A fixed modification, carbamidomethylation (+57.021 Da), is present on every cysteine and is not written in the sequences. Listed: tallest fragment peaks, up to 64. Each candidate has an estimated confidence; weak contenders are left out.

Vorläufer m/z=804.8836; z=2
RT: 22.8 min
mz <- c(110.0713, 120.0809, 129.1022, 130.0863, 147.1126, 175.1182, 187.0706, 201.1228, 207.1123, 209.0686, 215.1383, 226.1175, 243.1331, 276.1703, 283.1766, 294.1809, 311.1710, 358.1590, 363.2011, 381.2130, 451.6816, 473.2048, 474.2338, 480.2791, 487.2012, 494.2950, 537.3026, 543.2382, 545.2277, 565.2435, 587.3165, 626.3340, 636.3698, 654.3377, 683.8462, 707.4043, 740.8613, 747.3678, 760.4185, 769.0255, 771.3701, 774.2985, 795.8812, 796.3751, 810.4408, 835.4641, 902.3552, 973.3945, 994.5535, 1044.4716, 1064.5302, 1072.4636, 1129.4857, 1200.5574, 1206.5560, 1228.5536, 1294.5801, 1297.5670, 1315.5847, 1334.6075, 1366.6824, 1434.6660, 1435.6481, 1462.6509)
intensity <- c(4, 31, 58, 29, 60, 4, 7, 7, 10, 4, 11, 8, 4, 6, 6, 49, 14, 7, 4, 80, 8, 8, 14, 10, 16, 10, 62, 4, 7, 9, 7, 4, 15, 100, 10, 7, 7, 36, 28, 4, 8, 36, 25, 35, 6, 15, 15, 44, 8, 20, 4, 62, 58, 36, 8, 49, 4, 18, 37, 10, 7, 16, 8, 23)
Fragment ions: immonium F = 120.0809, y1-H2O = 129.1022, y1-NH3 = 130.0863, y1 = 147.1126, b2 = 187.0706, y2-H2O = 276.1703, y2 = 294.1809, y3-H2O = 363.2011, y3 = 381.2130, b8 2+ = 451.6816, y4 = 480.2791, b9 2+ = 487.2012, y5 = 537.3026, b5 = 545.2277, b11 2+ = 565.2435, y6 = 636.3698, y12 2+ = 654.3377, y7 = 707.4043, y14 2+ = 747.3678, b7 = 774.2985, prec-H2O 2+ = 795.8812, prec-NH3 2+ = 796.3751, y8 = 835.4641, b8 = 902.3552, b9 = 973.3945, a10 = 1044.4716, y10 = 1064.5302, b10 = 1072.4636, b11 = 1129.4857, a12 = 1200.5574, b12 = 1228.5536, b13-H2O = 1297.5670, b13 = 1315.5847, a14 = 1434.6660, b14 = 1462.6509
Matches:
1. DADSRNDQAVGVSFK (confidence 99%)
Chemical formula: C66H105N21O26 | Mass error: -0.8 ppm | Matched intensity: 82% | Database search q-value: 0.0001 | Protein match: Synemin (SYNM, O15061) | Location: 1492-1506 | Species: Homo sapiens | Observed mass: 1607.753 Da | Order not shown by the fragments: S4-R5, N6-D7

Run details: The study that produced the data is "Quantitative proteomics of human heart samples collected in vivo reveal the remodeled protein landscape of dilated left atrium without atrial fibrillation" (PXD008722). Sample from Homo sapiens. Experimental condition: material: right atrium biopsy; clinical group: mitral valve regurgitation; fraction: 6. The protease used was trypsin. Spectra were recorded on Q Exactive using HCD fragmentation.